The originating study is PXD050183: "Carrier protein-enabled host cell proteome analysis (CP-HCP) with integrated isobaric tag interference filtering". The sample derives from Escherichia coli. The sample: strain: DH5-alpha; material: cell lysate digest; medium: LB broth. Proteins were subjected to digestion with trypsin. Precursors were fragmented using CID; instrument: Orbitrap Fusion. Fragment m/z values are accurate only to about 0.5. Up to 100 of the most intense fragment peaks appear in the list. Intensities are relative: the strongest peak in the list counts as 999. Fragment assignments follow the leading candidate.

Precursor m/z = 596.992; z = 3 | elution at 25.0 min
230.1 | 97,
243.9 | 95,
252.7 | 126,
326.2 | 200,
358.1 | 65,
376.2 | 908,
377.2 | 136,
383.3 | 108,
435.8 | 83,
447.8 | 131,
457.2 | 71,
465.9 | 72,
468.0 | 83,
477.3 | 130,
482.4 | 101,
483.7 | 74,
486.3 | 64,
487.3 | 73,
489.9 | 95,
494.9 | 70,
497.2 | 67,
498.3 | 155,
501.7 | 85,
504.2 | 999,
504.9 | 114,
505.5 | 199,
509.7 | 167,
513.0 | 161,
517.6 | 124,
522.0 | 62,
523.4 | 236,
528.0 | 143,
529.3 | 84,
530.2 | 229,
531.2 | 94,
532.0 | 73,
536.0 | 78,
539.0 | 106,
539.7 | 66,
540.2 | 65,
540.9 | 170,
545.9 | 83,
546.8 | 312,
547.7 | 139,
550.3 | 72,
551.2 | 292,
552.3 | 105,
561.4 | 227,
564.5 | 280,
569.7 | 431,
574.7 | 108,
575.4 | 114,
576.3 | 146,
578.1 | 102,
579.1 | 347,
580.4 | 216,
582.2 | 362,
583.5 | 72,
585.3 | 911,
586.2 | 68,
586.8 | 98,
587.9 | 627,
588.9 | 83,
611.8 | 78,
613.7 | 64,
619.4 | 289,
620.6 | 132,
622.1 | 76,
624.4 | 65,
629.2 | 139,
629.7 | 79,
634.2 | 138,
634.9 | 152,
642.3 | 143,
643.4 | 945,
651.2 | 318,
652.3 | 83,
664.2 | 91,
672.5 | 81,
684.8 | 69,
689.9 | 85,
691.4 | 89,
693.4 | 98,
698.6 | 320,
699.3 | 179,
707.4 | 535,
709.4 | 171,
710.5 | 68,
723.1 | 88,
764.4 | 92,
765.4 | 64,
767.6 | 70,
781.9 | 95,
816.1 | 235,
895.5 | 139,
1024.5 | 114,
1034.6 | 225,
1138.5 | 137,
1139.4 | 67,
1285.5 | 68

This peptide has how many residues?
13 residues long.

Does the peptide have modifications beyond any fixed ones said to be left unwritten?
Yes. On the peptide: a TMT 6/10/11-plex tag on K13.

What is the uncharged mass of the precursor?
Take the m/z, subtract 1.00728, multiply what remains by 3, and you get 1787.954 Da.

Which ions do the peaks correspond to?
376.2 y1; 504.2 y2; 252.7 y2++; 651.2 y3; 326.2 y3++; 540.9 y7++; 709.4 b6; 895.5 b8; 1024.5 b9; 513.0 b9++; 1138.5 b10; 569.7 b10++; 1285.5 b11; 643.4 b11++; 707.4 b12++; 358.1 y1-H2O; 486.3 y2-H2O; 487.3 y2-NH3; 634.2 y3-NH3 or b11-H2O++; 377.2 y1 isotope; 652.3 y3 isotope; 710.5 b6 isotope; 1139.4 b10 isotope

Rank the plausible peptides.
#1 MIHTLLGEENFQK[TMT6plex] | confident, 99%